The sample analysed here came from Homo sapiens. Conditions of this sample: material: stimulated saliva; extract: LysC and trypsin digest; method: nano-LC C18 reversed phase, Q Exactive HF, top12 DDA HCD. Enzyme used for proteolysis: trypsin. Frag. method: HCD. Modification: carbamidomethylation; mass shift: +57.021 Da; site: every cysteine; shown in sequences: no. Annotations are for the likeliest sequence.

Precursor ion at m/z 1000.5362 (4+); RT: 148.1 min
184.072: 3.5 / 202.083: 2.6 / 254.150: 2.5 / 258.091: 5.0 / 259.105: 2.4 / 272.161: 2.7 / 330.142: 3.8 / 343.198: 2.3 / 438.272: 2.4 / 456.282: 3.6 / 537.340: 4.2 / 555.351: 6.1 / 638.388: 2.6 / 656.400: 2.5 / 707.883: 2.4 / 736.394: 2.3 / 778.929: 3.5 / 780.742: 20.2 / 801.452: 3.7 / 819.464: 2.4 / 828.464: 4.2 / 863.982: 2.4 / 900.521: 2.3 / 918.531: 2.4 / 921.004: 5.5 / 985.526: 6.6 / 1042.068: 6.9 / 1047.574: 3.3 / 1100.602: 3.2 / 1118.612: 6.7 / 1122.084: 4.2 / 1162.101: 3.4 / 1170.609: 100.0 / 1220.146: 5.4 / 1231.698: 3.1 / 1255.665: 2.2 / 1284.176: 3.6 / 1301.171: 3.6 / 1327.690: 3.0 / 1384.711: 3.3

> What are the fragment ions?
778.929 y14++
828.464 y15++
863.982 y16++
921.004 y17++
985.526 y18++
1042.068 y19++
1122.084 y20++
1170.609 y21++
780.742 y21+++
1220.146 y22++
1255.665 y23++
1284.176 y24++
1327.690 y25++
1384.711 y26++
272.161 b3+
456.282 b5+
555.351 b6+
656.400 b7+
819.464 b8+
918.531 b9+
1047.574 b10+
1118.612 b11+
1231.698 b12+
1162.101 y21-NH3++
254.150 b3-H2O+
438.272 b5-H2O+
537.340 b6-H2O+
638.388 b7-H2O+
801.452 b8-H2O+
900.521 b9-H2O+
1100.602 b11-H2O+
184.072 NS-H2O internal
202.083 NS internal
258.091 PC internal
259.105 NSG internal
330.142 NSGA internal
343.198 GTLA internal

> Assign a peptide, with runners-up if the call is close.
LGTLAVTYVEAINSGAVPCLENAVITLAQRENSAAVQR
Confidence in the match: 0.98

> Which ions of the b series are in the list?
b3, b5, b6, b7, b8, b9, b10, b11 and b12.

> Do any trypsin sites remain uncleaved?
1, after R30.